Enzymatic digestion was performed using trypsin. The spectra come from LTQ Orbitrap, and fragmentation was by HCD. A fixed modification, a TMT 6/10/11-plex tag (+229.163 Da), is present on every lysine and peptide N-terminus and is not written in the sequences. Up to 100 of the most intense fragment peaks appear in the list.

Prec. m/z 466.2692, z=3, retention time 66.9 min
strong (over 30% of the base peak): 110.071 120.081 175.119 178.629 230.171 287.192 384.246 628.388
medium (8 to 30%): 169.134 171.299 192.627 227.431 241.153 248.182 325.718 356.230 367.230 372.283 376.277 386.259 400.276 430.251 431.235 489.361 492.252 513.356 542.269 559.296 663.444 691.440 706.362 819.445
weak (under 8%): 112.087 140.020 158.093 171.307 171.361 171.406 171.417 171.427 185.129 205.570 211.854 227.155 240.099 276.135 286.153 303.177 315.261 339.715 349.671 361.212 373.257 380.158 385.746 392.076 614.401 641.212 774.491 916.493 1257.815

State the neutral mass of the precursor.
In daltons, 1395.786, from (m/z − 1.00728) × 3.

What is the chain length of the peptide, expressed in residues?
Peptide length = 10 residues.

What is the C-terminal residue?
Arginine, i.e. R.

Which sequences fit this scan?
1. GPPPLFQQQR 99%

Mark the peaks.
- 112.087: immonium R-NH3
- 120.081: immonium F
- 158.093: y1-NH3
- 175.119: y1
- 230.171: intact tag
- 286.153: y2-NH3
- 287.192: b1
- 303.177: y2
- 384.246: b2
- 431.235: y3
- 542.269: y4-NH3
- 559.296: y4
- 691.440: b5
- 706.362: y5
- 819.445: y6
- 916.493: y7

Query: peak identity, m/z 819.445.
The ion at m/z 819.445 is y6, corresponding to the last 6 residues (LFQQQR), charge 1+.